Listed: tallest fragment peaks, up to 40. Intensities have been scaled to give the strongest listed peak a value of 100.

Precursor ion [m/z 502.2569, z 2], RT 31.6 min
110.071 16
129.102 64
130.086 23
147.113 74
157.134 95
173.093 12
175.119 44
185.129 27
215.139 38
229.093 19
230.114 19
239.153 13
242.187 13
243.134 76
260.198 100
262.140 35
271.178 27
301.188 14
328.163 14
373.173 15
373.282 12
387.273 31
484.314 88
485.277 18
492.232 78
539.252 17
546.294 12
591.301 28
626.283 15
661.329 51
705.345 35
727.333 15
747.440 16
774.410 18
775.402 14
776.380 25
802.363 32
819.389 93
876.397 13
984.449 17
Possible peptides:
* ALNNVTEDK	99%
PTMs: none | Monoisotopic mass: 1002.4982 Da | Error: +1.1 ppm | Intensity explained: 48% | Bonds covered: 6 of 8 | Observed mass: 1002.499 Da | Residues whose order the peaks leave open: A1-L2, T6-E7
Interpreted peaks: 129.102 (y1-18); 130.086 (y1-17); 147.113 (y1); 157.134 (a2); 185.129 (b2); 229.093 (int NN); 262.140 (y2); 271.178 (a3); 328.163 (int NNV); 373.173 (y3-18); 492.232 (y4); 591.301 (y5); 705.345 (y6); 802.363 (y7-17); 819.389 (y7)

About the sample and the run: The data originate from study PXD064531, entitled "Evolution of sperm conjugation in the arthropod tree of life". Conditions of this sample: organism: Cuerna striata; material: spermatostyles (pooled from several males); extract: SDS-PAGE gel slice, in-gel tryptic digest; fraction: gel slice 3. Protease: trypsin. The measurements were made on Orbitrap Fusion Lumos.